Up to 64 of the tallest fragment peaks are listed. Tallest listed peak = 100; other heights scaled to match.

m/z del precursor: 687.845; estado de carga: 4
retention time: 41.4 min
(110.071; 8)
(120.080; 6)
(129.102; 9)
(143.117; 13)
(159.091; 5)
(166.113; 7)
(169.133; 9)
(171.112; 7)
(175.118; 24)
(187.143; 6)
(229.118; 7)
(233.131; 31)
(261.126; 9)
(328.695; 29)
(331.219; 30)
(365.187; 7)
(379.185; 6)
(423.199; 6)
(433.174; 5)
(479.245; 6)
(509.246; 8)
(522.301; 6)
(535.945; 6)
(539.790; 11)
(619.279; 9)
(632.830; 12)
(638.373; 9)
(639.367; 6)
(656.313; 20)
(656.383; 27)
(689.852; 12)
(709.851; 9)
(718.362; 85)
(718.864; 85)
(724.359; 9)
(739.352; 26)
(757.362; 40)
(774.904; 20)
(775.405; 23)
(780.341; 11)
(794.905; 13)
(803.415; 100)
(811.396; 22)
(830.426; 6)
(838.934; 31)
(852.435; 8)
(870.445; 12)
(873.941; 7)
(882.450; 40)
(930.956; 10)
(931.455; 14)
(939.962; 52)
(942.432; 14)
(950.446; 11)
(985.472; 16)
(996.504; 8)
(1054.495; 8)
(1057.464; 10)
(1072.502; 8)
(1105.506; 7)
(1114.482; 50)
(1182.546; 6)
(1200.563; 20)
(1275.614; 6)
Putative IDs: {"GLSHNFTIDSAGIGNWHIGDLPDRR": "99%"}
Calculated mass: 2747.3528 Da
Annotation:
110.07  H immonium
120.08  F immonium
143.12  a2
159.09  W immonium
166.11  y2^2
171.11  b2
175.12  y1
229.12  int. ID
328.70  y5^2
331.22  y2
379.19  b7^2
423.20  int. HIGD
479.25  y12^3
509.25  b5
535.95  y14^3
539.79  y9^2
632.83  y10^2
638.37  y5-H2O
656.31  b6
656.38  y5
689.85  y11^2
709.85  y12-NH3^2
718.36  y12^2
718.86  y12^2 isotope
739.35  b7-H2O
757.36  b7
774.90  y13^2
775.41  y13^2 isotope
794.91  y14-NH3^2
803.42  y14^2
830.43  y15-NH3^2
838.93  y15^2
852.44  b8-H2O
870.45  b8
873.94  y16-NH3^2
882.45  y16^2
930.96  y17-H2O^2
931.46  y17-NH3^2
939.96  y17^2
985.47  b9
996.50  y18^2
1054.50  b10-H2O
1072.50  b10
1182.55  b12-H2O
1200.56  b12

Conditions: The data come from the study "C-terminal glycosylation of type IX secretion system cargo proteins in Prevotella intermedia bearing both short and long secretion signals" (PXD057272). The sample was sourced from Prevotella intermedia ATCC 25611 = DSM 20706. Conditions of this sample: strain: ATCC 25611; medium: brain-heart infusion and tryptic soy broth with hemin, vitamin K and cysteine; time: 24 h growth. Cleaved with trypsin. Spectrometer: Orbitrap Fusion Lumos.